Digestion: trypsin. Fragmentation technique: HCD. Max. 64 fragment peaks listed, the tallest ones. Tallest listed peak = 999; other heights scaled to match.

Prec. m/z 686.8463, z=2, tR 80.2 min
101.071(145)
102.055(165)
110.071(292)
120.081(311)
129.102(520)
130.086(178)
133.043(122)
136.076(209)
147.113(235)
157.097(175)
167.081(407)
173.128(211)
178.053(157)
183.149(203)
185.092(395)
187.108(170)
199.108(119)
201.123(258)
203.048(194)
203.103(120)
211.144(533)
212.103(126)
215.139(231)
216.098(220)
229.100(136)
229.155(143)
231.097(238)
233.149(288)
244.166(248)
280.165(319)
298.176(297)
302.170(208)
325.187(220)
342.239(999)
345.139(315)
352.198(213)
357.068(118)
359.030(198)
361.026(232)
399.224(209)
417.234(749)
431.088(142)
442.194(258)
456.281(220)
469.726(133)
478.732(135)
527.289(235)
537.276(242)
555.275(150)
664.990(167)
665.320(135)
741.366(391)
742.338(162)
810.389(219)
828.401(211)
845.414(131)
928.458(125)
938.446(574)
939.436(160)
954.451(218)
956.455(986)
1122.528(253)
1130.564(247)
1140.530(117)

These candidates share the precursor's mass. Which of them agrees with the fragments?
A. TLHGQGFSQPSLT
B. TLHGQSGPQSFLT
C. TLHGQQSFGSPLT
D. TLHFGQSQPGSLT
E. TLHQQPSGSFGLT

Chosen: A (TLHGQGFSQPSLT).

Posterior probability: 99%
Identified fragments: {"immonium Q": 101.071, "y1-H2O": 102.055, "immonium H": 110.071, "immonium F": 120.081, "b2": 215.139, "y2": 233.149, "internal PSL-H2O": 280.165, "internal PSL": 298.176, "y3-H2O": 302.170, "b3": 352.198, "y4-H2O": 399.224, "y4": 417.234, "b9-H2O++": 469.726, "b9++": 478.732, "b5": 537.276, "b7": 741.366, "b8-H2O": 810.389, "b8": 828.401, "a9": 928.458, "b9-H2O": 938.446, "b9-NH3": 939.436, "b9": 956.455, "b11-H2O": 1122.528, "b11": 1140.530}